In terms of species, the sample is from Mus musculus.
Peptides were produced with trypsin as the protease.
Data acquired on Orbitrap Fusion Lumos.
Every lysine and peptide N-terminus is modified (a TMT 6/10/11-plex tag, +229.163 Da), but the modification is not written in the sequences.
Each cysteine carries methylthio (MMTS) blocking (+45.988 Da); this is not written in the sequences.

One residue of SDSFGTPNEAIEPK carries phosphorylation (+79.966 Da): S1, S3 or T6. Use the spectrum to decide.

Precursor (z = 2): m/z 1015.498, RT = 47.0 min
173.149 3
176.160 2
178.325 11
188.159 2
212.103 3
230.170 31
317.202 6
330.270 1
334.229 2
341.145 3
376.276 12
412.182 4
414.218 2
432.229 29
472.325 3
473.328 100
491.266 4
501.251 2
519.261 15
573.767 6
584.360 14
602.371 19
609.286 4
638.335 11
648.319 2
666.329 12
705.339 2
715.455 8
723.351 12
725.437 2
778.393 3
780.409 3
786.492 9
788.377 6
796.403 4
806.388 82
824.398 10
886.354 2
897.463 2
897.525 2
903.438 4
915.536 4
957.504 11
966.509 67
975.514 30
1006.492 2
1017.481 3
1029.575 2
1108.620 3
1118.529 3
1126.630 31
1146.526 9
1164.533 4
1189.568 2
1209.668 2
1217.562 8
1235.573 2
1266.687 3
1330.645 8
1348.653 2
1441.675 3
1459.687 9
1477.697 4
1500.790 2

Supporting ion data: b3 at 519.261, b4 at 666.329 and b5 at 723.351. Fit: T6, not S3. T6 accounts for b2 at 432.229, b3 at 519.261 and b4 at 666.329, which S1 cannot do. The modification sits at T6, so the peptide is SDSFGT(+79.97)PNEAIEPK.

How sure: secure, 99%
Ions assigned: 212.103 internal PN | 230.170 intact tag | 317.202 b1 | 341.145 internal PNE | 376.276 y1 | 412.182 internal PNEA | 414.218 b2-H2O | 432.229 b2 | 473.328 y2 | 491.266 a3 | 501.251 b3-H2O | 519.261 b3 | 584.360 y3-H2O | 602.371 y3 | 638.335 a4 | 648.319 b4-H2O | 666.329 b4 | 705.339 b5-H2O | 715.455 y4 | 723.351 b5 | 786.492 y5 | 806.388 b6-H3PO4 | 886.354 b6-H2O | 897.525 y6-H2O | 903.438 b7-H3PO4 | 915.536 y6 | 966.509 precursor-H3PO4^2 | 1006.492 precursor-H2O^2 | 1017.481 b8-H3PO4 | 1029.575 y7 | 1108.620 y8-H2O | 1126.630 y8 | 1146.526 b9-H3PO4 | 1209.668 y9-H3PO4 | 1217.562 b10-H3PO4 | 1266.687 y10-H3PO4 | 1330.645 b11-H3PO4 | 1459.687 b12-H3PO4 | 1500.790 y12-H3PO4